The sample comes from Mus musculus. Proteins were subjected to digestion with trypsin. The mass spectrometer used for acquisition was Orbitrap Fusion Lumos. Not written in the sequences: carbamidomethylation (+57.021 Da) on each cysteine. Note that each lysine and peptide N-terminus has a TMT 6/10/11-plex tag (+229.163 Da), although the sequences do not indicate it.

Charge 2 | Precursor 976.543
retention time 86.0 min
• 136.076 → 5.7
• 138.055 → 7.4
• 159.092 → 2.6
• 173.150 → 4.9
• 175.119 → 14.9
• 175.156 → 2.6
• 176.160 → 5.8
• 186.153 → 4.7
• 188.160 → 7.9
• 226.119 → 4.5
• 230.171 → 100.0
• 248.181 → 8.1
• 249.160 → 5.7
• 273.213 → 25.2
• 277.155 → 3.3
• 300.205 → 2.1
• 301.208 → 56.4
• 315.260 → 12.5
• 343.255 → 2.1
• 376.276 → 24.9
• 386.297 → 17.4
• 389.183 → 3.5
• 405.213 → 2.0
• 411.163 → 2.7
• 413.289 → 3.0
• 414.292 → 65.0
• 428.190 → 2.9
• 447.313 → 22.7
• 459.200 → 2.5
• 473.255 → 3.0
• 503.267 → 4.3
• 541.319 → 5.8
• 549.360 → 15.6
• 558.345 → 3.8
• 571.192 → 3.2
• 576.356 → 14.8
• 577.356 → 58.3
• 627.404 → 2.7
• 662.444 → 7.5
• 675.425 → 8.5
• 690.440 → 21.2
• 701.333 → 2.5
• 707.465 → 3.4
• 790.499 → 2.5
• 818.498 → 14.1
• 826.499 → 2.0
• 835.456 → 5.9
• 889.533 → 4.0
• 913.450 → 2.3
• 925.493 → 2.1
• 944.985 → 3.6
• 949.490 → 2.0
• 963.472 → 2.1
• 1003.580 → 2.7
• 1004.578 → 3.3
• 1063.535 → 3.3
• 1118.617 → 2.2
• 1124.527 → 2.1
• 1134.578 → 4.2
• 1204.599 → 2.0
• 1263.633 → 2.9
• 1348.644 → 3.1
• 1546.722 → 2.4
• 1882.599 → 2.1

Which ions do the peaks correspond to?
- 230.171: intact tag
- 414.292: b2
- 577.356: b3
- 301.208: b1
- 273.213: a1
- 376.276: y1
- 447.313: y2
- 690.440: b4
- 386.297: a2
- 549.360: a3
- 576.356: y3
- 818.498: b5
- 675.425: y4
- 662.444: a4
- 835.456: y5
- 136.076: imm. Y
- 249.160: LY-28 internal
- 1134.578: y8
- 889.533: b6
- 558.345: y3-18
- 1004.578: b7 13C
- 1063.535: y7
- 277.155: LY internal
- 428.190: QANN internal
- 1003.580: b7
- 790.499: a5
- 949.490: y6
- 405.213: YIQ internal

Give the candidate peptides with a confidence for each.
ALYIQANNCVEAK - 99%

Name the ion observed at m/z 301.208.
The ion at m/z 301.208 is b1, corresponding to the first residue (A), charge 1+.

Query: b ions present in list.
b1, b2, b3, b4, b5, b6 and b7.

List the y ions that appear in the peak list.
y1, y2, y3, y4, y5, y6, y7 and y8.

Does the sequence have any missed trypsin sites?
The peptide contains none.